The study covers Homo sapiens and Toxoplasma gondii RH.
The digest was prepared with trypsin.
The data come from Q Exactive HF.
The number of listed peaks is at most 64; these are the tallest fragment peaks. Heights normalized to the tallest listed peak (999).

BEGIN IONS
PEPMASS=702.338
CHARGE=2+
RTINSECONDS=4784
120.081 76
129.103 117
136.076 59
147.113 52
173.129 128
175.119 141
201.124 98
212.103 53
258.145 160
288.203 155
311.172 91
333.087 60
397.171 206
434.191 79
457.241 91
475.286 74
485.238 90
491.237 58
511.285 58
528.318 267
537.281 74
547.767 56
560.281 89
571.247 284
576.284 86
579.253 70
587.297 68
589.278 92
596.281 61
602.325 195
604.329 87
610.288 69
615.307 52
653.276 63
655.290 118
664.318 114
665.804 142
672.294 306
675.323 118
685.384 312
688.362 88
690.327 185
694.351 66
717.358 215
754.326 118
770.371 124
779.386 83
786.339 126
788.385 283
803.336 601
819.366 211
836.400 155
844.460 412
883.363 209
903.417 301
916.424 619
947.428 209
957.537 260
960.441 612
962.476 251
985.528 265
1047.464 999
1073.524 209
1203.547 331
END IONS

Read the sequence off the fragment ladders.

Precursor m/z 702.338 at 2+ works out to 1402.661 Da neutral mass.

y series, C-terminal residue first, counted from water plus a proton (19.018):
y1 147.113: +128.095 = K
y? 434.191: +287.078 = a gap that this step does not resolve
y? 571.247: +137.056 = H
y? 672.294: +101.047 = T
y? 803.336: +131.042 = M
y? 916.424: +113.088 = L/I
y? 1047.464: +131.040 = M
y? 1203.547: +156.083 = a gap that may be R, or G + V (this step gives no order)
MH+ exceeds the last y ion by 200.12, corresponding to a gap that may be L/I + S, or T + V (this step gives no order)

The b series goes from the N-terminus, and its starting value is a proton (1.007):
b2 201.124: +200.117 = a gap that may be L/I + S, or T + V (this step gives no order)
b3 258.145: +57.021 = G

The complement of y 1047.464 lies 99.07 from b 258.145: V

From these steps alone: <200.117>GVMLMTH<287.078>K. Mass does not tell L from I, so L stands for either.

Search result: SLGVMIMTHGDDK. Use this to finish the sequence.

- SL: calculated 200.116, observed 200.117
- GDD: calculated 287.075, observed 287.078
The whole peptide comes to 1402.658 Da, against 1402.661 measured.

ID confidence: 99%
Matched peaks:
m/z 129.103: y1-H2O
m/z 147.113: y1
m/z 173.129: a2
m/z 201.124: b2
m/z 258.145: b3
m/z 434.191: y4
m/z 571.247: y5
m/z 672.294: y6
m/z 803.336: y7
m/z 916.424: y8
m/z 1047.464: y9
m/z 1203.547: y11